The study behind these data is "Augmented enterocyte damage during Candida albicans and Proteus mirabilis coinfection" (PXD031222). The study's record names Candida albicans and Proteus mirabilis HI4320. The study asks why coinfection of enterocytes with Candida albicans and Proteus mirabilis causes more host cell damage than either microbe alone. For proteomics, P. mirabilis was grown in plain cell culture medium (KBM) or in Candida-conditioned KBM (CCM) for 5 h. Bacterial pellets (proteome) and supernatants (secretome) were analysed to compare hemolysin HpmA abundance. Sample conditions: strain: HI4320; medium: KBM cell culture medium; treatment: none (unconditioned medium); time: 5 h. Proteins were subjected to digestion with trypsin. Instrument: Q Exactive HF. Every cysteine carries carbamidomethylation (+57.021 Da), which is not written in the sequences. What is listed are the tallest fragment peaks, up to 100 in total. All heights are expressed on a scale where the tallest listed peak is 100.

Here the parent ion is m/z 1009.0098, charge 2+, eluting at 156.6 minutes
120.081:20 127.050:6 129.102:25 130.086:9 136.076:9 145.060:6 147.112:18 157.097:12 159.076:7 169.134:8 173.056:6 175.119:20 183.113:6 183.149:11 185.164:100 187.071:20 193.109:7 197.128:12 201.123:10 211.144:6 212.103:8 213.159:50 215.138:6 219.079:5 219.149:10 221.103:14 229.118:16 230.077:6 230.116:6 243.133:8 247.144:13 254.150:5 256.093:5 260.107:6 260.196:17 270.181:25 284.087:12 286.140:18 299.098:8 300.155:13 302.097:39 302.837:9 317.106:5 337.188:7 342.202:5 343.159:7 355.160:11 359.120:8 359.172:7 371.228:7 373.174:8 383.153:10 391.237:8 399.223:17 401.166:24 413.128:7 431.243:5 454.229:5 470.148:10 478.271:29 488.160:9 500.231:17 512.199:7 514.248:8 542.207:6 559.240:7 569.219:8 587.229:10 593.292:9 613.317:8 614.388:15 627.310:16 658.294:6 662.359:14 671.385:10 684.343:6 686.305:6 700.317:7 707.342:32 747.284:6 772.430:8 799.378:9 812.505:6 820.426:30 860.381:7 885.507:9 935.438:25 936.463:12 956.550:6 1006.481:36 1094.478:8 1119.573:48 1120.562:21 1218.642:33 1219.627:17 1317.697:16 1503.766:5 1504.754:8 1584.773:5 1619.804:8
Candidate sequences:
1. LVGEN(deam)GEVVLADINDSMLK	very strong, 98%
Modifications: deamidation on N5
Formula: C86H145N21O32S
Precursor error: -1.7 ppm
Explained intensity: 59%
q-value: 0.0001
Protein: Ubiquinone/menaquinone biosynthesis C-methyltransferase UbiE (ubiE, B4EWC9)
Protein's organism: Proteus mirabilis
Order not fixed by the main ion series: L1-V2, G6-E7
Labelled peaks: 147.112 (y1); 260.196 (y2); 391.237 (y3); 478.271 (y4); 593.292 (y5); 707.342 (y6); 820.426 (y7); 935.438 (y8); 1006.481 (y9); 1119.573 (y10); 1218.642 (y11); 1317.697 (y12); 1503.766 (y14); 213.159 (b2); 270.181 (b3); 399.223 (b4); 514.248 (b5); 700.317 (b7); 799.378 (b8); 129.102 (y1-H2O); 130.086 (y1-NH3); 185.164 (a2); 371.228 (a4); 145.060 (internal-N(deam)G-CO); 157.097 (internal-VG); 159.076 (internal-GE-CO); 173.056 (internal-N(deam)G); 187.071 (internal-GE); 201.123 (internal-EV-CO); 219.079 (internal-SM); 229.118 (internal-EV); 230.077 (internal-ND); 284.087 (internal-GEN(deam)-H2O); 286.140 (internal-VGE); 299.098 (internal-NDS-H2O); 300.155 (internal-LAD); 302.097 (internal-GEN(deam)); 317.106 (internal-NDS); 343.159 (internal-DIN); 359.120 (internal-GEN(deam)G); 401.166 (internal-VGEN(deam))